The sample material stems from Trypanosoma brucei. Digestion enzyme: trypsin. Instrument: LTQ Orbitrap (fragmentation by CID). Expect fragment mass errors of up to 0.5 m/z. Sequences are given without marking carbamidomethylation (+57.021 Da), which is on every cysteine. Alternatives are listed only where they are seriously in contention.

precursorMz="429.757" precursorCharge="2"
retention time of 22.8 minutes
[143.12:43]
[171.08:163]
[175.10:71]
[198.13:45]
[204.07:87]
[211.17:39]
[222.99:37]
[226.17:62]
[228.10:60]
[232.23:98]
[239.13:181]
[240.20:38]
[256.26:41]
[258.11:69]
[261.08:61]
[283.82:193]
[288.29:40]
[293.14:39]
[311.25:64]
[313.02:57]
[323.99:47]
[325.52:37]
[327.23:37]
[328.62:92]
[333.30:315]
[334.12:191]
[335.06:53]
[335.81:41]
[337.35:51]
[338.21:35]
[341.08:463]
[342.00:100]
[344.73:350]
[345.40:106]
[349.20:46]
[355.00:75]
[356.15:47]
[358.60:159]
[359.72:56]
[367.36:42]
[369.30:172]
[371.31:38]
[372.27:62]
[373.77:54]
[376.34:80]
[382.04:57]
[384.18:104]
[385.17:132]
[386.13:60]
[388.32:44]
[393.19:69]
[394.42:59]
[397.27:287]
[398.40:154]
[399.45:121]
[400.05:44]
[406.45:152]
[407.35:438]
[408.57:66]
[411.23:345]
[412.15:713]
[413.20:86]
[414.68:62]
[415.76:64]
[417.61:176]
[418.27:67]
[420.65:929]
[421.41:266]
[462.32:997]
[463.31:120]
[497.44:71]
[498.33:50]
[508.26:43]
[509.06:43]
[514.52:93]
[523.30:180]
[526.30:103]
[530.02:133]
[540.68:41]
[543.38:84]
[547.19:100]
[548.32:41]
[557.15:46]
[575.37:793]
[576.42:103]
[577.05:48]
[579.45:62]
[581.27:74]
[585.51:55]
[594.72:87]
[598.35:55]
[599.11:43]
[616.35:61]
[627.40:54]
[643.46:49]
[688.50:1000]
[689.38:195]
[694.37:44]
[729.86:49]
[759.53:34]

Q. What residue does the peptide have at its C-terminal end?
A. Arginine, written R.

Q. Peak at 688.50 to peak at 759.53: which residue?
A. Spacing 71.03 -> alanine (A), residue mass 71.04.

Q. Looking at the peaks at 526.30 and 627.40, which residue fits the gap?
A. For a gap of 101.10, the match is threonine (T), with residue mass 101.05.

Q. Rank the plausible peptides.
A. {"VAILETGR": "almost certain"}

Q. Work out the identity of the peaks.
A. y6 688.50 | y4 462.32 | parent-H2O²⁺ 420.65 | y5 575.37 | y6²⁺ 344.73 | y3 333.30 | b4 397.27 | y6+i 689.38 | b2 171.08 | y4+i 463.31 | b5 526.30 | y5+i 576.42 | y2 232.23 | y1 175.10 | b6 627.40 | a2 143.12 | a3 256.26 | y7 759.53

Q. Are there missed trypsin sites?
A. Missed cleavages: none.

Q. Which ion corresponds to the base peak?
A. That's y6 at m/z 688.50, in other words the last 6 residues (ILETGR), charge 1+.